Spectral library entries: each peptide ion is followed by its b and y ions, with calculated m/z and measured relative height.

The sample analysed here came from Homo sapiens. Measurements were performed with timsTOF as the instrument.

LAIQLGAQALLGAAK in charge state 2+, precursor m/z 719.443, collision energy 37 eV
218.150 680 y2
298.213 999 b3
346.208 275 y4
426.271 608 b4
459.293 970 y5
539.355 724 b5
572.377 304 y6
596.377 970 b6
643.414 500 y7
771.472 340 y8
795.472 565 b8
842.509 297 y9
866.509 80 b9
899.531 861 y10
979.594 434 b10
1012.615 391 y11
1140.674 195 y12
1220.736 188 b13

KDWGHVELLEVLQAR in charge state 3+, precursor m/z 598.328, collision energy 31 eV
426.704 837 b7²⁺
483.246 527 b8²⁺
487.299 503 y4
539.788 503 b9²⁺
586.367 372 y5
604.309 705 b10²⁺
624.289 643 b5
682.388 713 y12²⁺
715.410 999 y6
723.357 380 b6
828.494 287 y7
832.941 619 y14²⁺
852.400 550 b7
941.578 333 y8
965.484 542 b8
1070.620 387 y9

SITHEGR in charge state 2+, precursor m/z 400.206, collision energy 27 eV
232.140 566 y2
361.183 600 y3
439.230 335 b4
498.242 329 y4
599.290 999 y5
712.374 323 y6

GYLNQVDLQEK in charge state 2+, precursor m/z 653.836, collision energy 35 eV
334.176 900 b3
448.219 999 b4
517.298 900 y4
632.325 863 y5
731.393 938 y6
790.373 925 b7
973.495 604 y8

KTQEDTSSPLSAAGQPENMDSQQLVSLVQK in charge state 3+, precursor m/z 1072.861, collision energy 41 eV
487.324 525 y4
574.356 496 y5
658.820 532 b13²⁺
673.424 999 y6
703.326 295 b6
858.435 604 y15²⁺
864.408 647 b17²⁺
877.390 395 b8
914.567 568 y8
950.975 525 y17²⁺
974.443 388 b9
986.949 560 b19²⁺
1087.527 532 b10
1174.559 158 b11

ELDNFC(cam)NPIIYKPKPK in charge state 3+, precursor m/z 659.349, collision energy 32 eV
243.134 441 b2
244.166 572 y2
358.161 827 b3
437.281 917 y7²⁺
469.313 579 y4
472.204 558 b4
542.350 765 y9²⁺
597.408 393 y5
599.371 999 y10²⁺
619.272 172 b5
679.387 544 y11²⁺
752.921 565 y12²⁺
760.472 62 y6
809.942 593 y13²⁺
867.456 489 y14²⁺
873.556 641 y7
893.346 62 b7
915.466 861 b15²⁺
986.640 365 y8
1083.693 158 y9
1103.483 365 b9
1197.735 296 y10

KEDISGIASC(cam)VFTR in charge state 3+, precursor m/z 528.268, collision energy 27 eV
341.671 615 y5²⁺
373.172 121 b3
420.705 615 y7²⁺
423.235 589 y3
522.303 999 y4
630.309 358 b6
682.334 405 y5
743.393 294 b7
769.366 247 y6
814.430 579 b8
840.403 363 y7
901.463 337 b9
1061.493 263 b10
1160.562 237 b11

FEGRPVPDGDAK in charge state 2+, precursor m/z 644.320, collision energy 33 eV
390.198 912 y4
490.241 999 b4
505.225 575 y5
602.278 924 y6
686.362 362 b6
798.399 549 y8
898.442 475 b8
954.500 487 y9
955.463 837 b9
1011.522 824 y10
1070.490 749 b10
1141.527 537 b11

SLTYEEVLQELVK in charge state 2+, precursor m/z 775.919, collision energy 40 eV
246.181 820 y2
302.171 126 b3
488.308 463 y4
594.277 754 b5
616.366 377 y5
729.451 999 y6
822.388 423 b7
828.519 516 y7
935.472 79 b8
957.562 351 y8
1086.604 635 y9
1249.667 291 y10
1350.715 132 y11
1463.799 337 y12

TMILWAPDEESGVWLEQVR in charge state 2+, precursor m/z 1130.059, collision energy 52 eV
233.095 443 b2
346.180 560 b3
459.264 381 b4
531.289 327 y4
644.373 336 y5
645.343 273 b5
716.380 999 b6
830.452 242 y6
986.542 291 y8
1057.502 229 b9
1073.574 143 y9
1543.739 350 y13
1614.776 67 y14

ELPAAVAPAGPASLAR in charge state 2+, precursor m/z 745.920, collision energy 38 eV
243.134 93 b2
340.187 29 b3
411.224 63 b4
446.272 63 y4
482.261 145 b5
581.329 157 b6
614.362 161 y6
652.366 102 b7
671.383 79 y7
742.421 55 y8
749.419 68 b8
839.473 999 y9
877.478 56 b10
910.510 557 y10
1009.579 155 y11
1045.568 68 b12
1080.616 50 y12
1132.600 63 b13
1151.653 164 y13
1248.706 26 y14

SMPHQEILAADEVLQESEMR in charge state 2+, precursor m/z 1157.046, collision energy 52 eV
435.202 999 y3
453.191 652 b4
779.335 170 y6
823.377 638 b7
892.419 333 y7
1007.498 468 b9